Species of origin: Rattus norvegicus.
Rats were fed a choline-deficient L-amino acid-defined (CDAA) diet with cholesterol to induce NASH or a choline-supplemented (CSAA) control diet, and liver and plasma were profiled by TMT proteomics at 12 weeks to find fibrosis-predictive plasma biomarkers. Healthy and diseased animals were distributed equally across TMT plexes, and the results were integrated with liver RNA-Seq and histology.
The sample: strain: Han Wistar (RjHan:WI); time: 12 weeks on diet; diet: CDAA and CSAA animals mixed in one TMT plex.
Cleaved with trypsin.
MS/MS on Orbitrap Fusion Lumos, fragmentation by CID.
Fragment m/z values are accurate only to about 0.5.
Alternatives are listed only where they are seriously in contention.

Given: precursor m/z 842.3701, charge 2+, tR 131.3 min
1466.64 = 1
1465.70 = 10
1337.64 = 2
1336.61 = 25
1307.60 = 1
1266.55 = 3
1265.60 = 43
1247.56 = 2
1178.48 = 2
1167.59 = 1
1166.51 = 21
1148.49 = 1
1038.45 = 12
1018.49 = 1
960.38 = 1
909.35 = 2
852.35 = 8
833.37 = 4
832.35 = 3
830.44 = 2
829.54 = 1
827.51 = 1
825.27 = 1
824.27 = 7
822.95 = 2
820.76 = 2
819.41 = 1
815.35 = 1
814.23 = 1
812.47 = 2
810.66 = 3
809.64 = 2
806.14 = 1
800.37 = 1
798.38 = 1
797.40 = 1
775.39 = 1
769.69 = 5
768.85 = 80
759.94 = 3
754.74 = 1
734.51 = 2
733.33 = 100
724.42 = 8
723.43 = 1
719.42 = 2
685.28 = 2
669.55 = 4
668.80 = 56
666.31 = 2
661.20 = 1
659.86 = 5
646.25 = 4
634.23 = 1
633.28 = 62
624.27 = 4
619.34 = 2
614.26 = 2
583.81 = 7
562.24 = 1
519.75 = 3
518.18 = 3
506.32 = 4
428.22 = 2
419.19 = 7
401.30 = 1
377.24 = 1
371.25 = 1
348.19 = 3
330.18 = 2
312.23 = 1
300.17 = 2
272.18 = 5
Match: [TMT6plex]-FEC[Carbamidomethyl]GEGEQVAEAE
Estimated confidence: almost certain
Modified residues: a TMT 6/10/11-plex tag on the N-terminus and carbamidomethylation on C3 | Molecular formula: C67[13C]4H107N16[15N]O28S | Monoisotopic mass: 1682.7297 Da | Error: -2.4 ppm | Intensity explained: 30% | Backbone bonds with an ion: 9 of 12 | Protein: Elongation factor Ts, mitochondrial (Tsfm, Q9QYU2) | Location: 312-324 | Species: Rattus norvegicus | Neutral mass: 1682.726 Da
Peak assignments: 348.19 y3+, 419.19 y4+, 518.18 y5+, 646.25 y6+, 832.35 y8+, 1178.48 y11+, 506.32 b2+, 666.31 b3+, 852.35 b5+, 909.35 b6+, 1038.45 b7+, 1166.51 b8+, 1265.60 b9+, 1336.61 b10+, 1465.70 b11+, 824.27 a5+, 833.37 precursor-H2O++, 1167.59 b8+ isotope, 1266.55 b9+ isotope, 1337.64 b10+ isotope, 1466.64 b11+ isotope